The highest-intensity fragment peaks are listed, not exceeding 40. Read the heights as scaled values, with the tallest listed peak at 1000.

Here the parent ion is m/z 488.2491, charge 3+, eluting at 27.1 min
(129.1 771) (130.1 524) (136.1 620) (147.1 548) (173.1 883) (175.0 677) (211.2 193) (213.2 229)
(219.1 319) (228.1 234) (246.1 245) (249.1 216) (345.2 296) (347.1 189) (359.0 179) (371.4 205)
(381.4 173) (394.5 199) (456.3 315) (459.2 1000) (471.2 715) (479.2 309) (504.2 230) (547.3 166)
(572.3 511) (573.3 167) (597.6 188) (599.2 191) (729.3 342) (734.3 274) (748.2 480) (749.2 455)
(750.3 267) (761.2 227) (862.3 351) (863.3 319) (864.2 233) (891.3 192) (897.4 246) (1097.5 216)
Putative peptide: EM[+15.9949]DRETLINVAR [90%]
Modifications: oxidation on M2 | Formula: C59H103N19O22S | Monoisotopic mass: 1461.7246 Da | Share of listed intensity explained: 33% | Bonds covered: 5 of 11 | Neutral mass: 1461.725 Da | Stretches of unproven order: E1-L7
Peak assignments:
175.0,y1
246.1,y2
345.2,y3
173.1,y3++
459.2,y4
572.3,y5
891.3,b7
228.1,y2-H2O
761.2,b6-NH3
249.1,a2
573.3,y5 isotope

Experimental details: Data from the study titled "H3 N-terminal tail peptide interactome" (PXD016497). Species sampled: Xenopus laevis. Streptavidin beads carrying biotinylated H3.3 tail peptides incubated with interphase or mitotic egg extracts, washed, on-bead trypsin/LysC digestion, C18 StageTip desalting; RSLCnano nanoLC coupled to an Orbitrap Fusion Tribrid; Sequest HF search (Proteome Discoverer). Experimental condition: material: egg extract; extract: biotinylated H3.3 N-terminal tail peptide pull-down, streptavidin beads. For digestion, trypsin was used. The technique used to fragment the peptides was HCD. Fragment masses are of low resolution, good to about 0.5 m/z.